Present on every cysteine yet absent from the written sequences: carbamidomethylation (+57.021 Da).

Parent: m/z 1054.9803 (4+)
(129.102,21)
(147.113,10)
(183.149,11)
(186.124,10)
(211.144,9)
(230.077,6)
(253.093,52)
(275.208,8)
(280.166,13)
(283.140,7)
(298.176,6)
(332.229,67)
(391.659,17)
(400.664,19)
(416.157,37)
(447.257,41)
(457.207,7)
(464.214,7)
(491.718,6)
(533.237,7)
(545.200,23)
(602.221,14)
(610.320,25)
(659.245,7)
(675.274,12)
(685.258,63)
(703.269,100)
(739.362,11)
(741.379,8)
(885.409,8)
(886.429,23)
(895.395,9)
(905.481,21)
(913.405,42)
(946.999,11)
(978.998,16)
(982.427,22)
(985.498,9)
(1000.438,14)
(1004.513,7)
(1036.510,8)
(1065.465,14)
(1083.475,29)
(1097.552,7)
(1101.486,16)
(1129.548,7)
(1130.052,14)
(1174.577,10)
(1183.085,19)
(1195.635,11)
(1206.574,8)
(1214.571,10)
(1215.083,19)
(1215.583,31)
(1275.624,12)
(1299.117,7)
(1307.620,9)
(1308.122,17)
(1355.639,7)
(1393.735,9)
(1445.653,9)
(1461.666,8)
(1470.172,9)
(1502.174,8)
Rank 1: DHYEGTPLSTLNDCGQGNWDM(+15.99)PYRPTPLVFEYN(+0.98)GKK [0.98]
Chemical formula: C186H270N48O61S2
Matched intensity: 93%
Bonds covered: 26 of 35
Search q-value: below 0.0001
Observed mass: 4215.892 Da
Stretches of unproven order: D1-H2, N12-C14, G15-Q16, G17-N18, P22-R24, P25-T26, P27-L28
Peak labels: 129.102 is y1-H2O | 147.113 is y1 | 183.149 is int(PL-CO) | 186.124 is int(GK) | 211.144 is int(PL) | 230.077 is int(ND) | 253.093 is b2 | 275.208 is y2 | 280.166 is int(PLS-H2O) | 298.176 is int(PLS) | 332.229 is y3 | 391.659 is b7-H2O(2+) | 400.664 is b7(2+) | 416.157 is b3 | 447.257 is y4 | 457.207 is b8(2+) | 464.214 is int(YN(+0.98)GK) | 491.718 is b9-H2O(2+) | 545.200 is b4 | 602.221 is b5 | 610.320 is y5 | 675.274 is a6 | 685.258 is b6-H2O | 703.269 is b6 | 739.362 is y6 | 885.409 is a8 | 886.429 is y7 | 895.395 is b8-H2O | 905.481 is y15(2+) | 913.405 is b8 | 946.999 is y16-CH4SO(2+) | 978.998 is y16(2+) | 982.427 is b9-H2O | 985.498 is y8 | 1000.438 is b9 | 1004.513 is y17-CH4SO(2+) | 1036.510 is y17(2+) | 1083.475 is b10-H2O | 1097.552 is y18-CH4SO(2+) | 1101.486 is b10 | 1129.548 is y18(2+) | 1130.052 is y18(2+) 13C | 1183.085 is y20-CH4SO(2+) | 1195.635 is y10 | 1206.574 is y20-NH3(2+) | 1214.571 is b11 | 1215.083 is y20(2+) | 1215.583 is y20(2+) 13C | 1275.624 is y22-CH4SO(2+) | 1299.117 is y22-NH3(2+) | 1307.620 is y22(2+) | 1308.122 is y22(2+) 13C | 1393.735 is y12 | 1470.172 is y25-CH4SO(2+) | 1502.174 is y25(2+)

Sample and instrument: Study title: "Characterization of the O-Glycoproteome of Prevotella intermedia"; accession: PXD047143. The sample was prepared from Prevotella intermedia ATCC 25611 = DSM 20706. Conditions of this sample: strain: ATCC 25611. The proteins underwent trypsin digestion. The peptides were measured on Orbitrap Fusion Lumos.